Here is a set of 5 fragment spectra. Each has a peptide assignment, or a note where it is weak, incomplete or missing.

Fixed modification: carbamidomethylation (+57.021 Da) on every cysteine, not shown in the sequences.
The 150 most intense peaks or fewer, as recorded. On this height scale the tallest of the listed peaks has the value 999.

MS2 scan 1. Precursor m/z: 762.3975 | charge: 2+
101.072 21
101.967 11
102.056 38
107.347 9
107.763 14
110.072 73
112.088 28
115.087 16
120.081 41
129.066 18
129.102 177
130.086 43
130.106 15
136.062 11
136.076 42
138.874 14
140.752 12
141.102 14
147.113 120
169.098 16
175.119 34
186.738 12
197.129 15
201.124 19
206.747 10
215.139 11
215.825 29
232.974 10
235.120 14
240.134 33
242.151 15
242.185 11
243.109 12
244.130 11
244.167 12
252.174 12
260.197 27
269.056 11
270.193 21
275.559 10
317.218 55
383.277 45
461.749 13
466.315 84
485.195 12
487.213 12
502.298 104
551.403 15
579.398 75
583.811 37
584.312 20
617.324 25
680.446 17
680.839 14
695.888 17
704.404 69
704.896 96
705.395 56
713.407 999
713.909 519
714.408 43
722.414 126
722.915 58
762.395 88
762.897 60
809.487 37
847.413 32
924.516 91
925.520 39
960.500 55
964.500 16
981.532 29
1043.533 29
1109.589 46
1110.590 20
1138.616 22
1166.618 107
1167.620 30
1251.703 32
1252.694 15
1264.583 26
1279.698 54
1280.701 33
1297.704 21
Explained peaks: no assignments
Peptide call: none found
Observed mass: 1522.780 Da

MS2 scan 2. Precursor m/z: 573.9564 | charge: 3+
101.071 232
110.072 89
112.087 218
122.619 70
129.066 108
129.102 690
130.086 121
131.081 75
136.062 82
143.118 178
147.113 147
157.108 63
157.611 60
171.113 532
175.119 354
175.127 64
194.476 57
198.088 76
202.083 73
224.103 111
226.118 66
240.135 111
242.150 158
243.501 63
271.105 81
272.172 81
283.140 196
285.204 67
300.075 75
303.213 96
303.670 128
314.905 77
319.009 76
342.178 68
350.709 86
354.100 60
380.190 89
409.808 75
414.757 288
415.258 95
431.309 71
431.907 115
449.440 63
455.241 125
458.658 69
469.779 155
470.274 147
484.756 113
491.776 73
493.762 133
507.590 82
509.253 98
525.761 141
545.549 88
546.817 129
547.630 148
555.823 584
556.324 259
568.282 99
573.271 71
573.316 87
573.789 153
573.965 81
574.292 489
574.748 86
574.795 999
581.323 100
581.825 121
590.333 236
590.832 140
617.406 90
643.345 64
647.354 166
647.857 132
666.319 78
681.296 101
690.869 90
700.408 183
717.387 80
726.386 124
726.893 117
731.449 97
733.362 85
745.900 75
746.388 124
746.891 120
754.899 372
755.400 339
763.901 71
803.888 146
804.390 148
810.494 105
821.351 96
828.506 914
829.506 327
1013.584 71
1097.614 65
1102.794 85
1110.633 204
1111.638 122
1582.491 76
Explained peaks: 147.113 -> y1 +K, 303.213 -> y2 +R, 431.309 -> y3 +K, 617.406 -> y5 +SV, 731.449 -> y6 +N, 828.506 -> y7 +P, 414.757 -> y7(2+), 1013.584 -> y9 +GQ, 1110.633 -> y10 +P, 555.823 -> y10(2+), 803.888 -> y15(2+), 171.113 -> b2 +LG, 242.150 -> b3 +A, 129.102 -> y1-H2O, 130.086 -> y1-NH3, 285.204 -> y2-H2O, 810.494 -> y7-H2O, 469.779 -> y8-H2O(2+), 470.274 -> y8-NH3(2+), 546.817 -> y10-H2O(2+), 590.333 -> y11-H3PO4(2+), 647.354 -> y12-H3PO4(2+), 690.869 -> y13-H3PO4(2+), 726.386 -> y14-H3PO4(2+), 754.899 -> y15-H3PO4(2+), 666.319 -> b8-H3PO4, 143.118 -> a2, 568.282 -> parent-NH3(3+), 573.965 -> parent(3+), 129.066 -> int GA, 202.083 -> int SN, 226.118 -> int QP, 283.140 -> int PGQ, 380.190 -> int PGQP, 101.071 -> imm. Q, 112.087 -> imm. R-NH3, 415.258 -> y7(2+) M+1, 556.324 -> y10(2+) M+1, 590.832 -> y11-H3PO4(2+) M+1, 647.857 -> y12-H3PO4(2+) M+1, 726.893 -> y14-H3PO4(2+) M+1, 755.400 -> y15-H3PO4(2+) M+1, 804.390 -> y15(2+) M+1, 829.506 -> y7 M+1, 1111.638 -> y10 M+1
Peptide call: LGASNS(ph)PGQPNSVKRK - confident
Elemental formula: C68H119N24O26P
Mass error: +0.5 ppm
Protein: RNA-binding protein 25 (RBM25, P49756)
Taxon: Homo sapiens
Observed mass: 1718.847 Da

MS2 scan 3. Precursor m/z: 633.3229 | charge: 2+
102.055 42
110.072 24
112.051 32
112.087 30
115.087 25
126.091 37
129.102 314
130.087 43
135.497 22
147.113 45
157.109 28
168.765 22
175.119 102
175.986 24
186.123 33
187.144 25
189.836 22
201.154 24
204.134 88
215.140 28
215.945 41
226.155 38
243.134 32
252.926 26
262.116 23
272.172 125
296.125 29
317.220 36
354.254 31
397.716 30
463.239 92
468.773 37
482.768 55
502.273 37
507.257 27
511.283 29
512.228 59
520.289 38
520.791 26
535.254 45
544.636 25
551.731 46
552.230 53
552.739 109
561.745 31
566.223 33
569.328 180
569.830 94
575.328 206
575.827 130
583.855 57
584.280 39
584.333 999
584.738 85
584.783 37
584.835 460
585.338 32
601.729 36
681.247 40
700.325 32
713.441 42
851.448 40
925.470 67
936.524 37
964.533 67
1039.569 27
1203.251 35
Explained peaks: no assignments
Peptide call: not identified
Observed mass: 1264.631 Da

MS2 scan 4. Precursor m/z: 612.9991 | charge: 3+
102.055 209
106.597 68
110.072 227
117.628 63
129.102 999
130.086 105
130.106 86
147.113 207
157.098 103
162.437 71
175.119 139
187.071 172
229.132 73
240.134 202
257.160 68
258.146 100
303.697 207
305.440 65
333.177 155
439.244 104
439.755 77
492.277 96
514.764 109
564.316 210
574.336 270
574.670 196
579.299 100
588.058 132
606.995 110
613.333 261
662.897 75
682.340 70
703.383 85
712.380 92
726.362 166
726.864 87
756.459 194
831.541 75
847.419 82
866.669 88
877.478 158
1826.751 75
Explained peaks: no assignments
Peptide call: unknown
Observed mass: 1835.975 Da

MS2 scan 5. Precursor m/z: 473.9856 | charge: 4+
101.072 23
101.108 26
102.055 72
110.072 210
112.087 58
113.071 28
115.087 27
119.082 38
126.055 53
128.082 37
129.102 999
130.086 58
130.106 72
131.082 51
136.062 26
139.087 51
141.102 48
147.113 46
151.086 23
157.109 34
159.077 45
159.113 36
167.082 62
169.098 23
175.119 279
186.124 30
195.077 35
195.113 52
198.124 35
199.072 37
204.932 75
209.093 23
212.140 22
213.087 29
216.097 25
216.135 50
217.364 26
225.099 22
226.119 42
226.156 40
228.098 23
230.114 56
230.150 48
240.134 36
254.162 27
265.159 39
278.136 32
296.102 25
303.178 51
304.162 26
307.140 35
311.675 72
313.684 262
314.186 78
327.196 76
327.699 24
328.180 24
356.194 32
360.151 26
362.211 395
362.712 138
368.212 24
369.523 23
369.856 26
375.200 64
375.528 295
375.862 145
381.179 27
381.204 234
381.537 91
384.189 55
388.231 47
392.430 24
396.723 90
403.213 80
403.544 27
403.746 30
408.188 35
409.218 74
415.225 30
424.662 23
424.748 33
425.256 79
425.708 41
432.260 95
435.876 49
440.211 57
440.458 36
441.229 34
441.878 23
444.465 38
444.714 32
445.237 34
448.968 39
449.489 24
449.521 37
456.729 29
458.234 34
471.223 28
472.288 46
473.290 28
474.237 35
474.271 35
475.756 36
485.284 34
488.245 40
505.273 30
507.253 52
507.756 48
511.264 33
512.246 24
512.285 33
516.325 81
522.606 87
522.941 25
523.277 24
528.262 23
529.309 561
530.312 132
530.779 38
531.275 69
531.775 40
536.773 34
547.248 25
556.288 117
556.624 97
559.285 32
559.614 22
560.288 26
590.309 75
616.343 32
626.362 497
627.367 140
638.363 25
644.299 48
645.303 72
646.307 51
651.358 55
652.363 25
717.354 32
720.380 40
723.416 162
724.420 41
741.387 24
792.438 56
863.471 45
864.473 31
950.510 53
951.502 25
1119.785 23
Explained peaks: 175.119 -> y1 +R, 304.162 -> y2 +E, 432.260 -> y3 +K, 529.309 -> y4 +P, 265.159 -> y4(2+), 626.362 -> y5 +P, 313.684 -> y5(2+), 723.416 -> y6 +P, 362.211 -> y6(2+), 230.150 -> b2 +KT, 488.245 -> b5 +GNS, 616.343 -> b6 +K, 157.109 -> y1-H2O, 512.285 -> y4-NH3, 792.438 -> y7-H3PO4, 396.723 -> y7-H3PO4(2+), 863.471 -> y8-H3PO4, 950.510 -> y9-H3PO4, 475.756 -> y9-H3PO4(2+), 590.309 -> y11-H3PO4(2+), 212.140 -> b2-H2O, 384.189 -> b4-NH3, 471.223 -> b5-NH3, 458.234 -> b9-NH3(2+), 536.773 -> b11-H3PO4(2+), 101.108 -> a1, 449.489 -> parent-H3PO4(4+), 360.151 -> int TGNS, 445.237 -> int SKTQ, 101.072 -> imm. Q, 102.055 -> imm. E, 112.087 -> imm. R-NH3, 314.186 -> y5(2+) M+1, 362.712 -> y6(2+) M+1, 530.312 -> y4 M+1, 627.367 -> y5 M+1, 724.420 -> y6 M+1, 864.473 -> y8-H3PO4 M+1, 951.502 -> y9-H3PO4 M+1
Peptide call: KTGNSKTQSAS(ph)PPPKER - confident
Elemental formula: C75H130N25O30P
Mass error: -1.1 ppm
Protein: LINE-1 retrotransposable element ORF1 protein (L1RE1, Q9UN81)
Taxon: Homo sapiens
Observed mass: 1891.913 Da

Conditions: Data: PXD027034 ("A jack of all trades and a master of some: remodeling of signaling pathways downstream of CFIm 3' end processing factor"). Species: Homo sapiens. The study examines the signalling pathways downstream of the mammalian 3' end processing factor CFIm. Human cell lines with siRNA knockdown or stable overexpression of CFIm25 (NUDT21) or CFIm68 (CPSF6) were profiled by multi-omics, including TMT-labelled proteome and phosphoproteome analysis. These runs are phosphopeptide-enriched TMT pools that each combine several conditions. Recorded on Q Exactive HF.